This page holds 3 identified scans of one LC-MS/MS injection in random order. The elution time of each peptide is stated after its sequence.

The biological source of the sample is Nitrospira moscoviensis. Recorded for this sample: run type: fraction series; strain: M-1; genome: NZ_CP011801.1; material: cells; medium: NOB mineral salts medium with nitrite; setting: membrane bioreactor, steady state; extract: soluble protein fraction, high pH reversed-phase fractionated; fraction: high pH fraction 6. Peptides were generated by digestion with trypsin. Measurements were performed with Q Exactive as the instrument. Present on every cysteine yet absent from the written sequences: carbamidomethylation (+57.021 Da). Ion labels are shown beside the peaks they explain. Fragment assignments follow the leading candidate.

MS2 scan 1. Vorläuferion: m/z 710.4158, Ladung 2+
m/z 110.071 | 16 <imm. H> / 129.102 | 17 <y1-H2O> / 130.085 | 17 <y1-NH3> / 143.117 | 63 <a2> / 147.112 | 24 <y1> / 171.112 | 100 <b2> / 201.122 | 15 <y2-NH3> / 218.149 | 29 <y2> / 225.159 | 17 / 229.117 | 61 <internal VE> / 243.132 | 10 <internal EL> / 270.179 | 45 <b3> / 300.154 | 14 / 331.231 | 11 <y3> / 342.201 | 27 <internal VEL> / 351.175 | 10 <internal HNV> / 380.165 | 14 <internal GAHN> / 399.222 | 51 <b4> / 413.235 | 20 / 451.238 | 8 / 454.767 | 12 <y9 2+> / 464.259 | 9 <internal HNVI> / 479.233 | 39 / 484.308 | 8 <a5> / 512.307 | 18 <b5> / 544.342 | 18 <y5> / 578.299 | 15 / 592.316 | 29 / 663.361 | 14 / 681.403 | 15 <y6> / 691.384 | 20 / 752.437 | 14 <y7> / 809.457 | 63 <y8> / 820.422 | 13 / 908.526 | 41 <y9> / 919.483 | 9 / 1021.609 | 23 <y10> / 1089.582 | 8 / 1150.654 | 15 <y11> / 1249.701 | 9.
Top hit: AVVELVGAHNVIAK
Estimated probability: 99%
RT (min): 44.2

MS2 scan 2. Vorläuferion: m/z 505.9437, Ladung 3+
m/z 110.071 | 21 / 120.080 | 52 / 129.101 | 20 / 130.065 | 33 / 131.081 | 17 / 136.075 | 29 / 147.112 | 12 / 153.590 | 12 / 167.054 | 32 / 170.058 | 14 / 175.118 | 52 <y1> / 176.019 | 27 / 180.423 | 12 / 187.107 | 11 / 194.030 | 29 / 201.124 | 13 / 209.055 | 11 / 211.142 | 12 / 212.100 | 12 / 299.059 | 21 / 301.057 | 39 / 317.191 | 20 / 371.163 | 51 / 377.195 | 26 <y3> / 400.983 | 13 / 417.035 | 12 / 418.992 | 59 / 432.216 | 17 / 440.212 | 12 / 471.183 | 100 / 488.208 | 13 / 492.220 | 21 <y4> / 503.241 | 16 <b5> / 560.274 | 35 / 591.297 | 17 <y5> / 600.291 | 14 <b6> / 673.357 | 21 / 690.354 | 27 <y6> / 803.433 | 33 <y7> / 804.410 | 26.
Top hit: TSTVNPLLVVDAMR
Estimated probability: 99%
RT (min): 81.4

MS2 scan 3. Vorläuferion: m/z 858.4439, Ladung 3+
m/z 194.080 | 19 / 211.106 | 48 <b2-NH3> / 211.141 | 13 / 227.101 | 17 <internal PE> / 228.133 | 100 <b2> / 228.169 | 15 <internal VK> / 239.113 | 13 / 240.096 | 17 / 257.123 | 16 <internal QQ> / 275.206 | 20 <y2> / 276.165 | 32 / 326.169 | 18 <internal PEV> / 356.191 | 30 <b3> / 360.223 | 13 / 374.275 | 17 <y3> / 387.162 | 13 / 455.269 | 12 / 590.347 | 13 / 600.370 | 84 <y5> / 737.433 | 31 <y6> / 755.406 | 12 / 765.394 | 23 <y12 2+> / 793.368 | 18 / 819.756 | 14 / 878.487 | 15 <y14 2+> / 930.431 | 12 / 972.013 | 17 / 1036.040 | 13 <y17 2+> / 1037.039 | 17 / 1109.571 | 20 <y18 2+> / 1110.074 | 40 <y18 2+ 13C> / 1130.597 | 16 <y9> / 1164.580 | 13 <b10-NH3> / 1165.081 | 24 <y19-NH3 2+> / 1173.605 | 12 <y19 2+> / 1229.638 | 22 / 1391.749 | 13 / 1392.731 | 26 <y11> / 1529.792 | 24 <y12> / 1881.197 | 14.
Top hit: VQQFEADLLHYVQQHHPEVKK
Estimated probability: 99%
RT (min): 65.2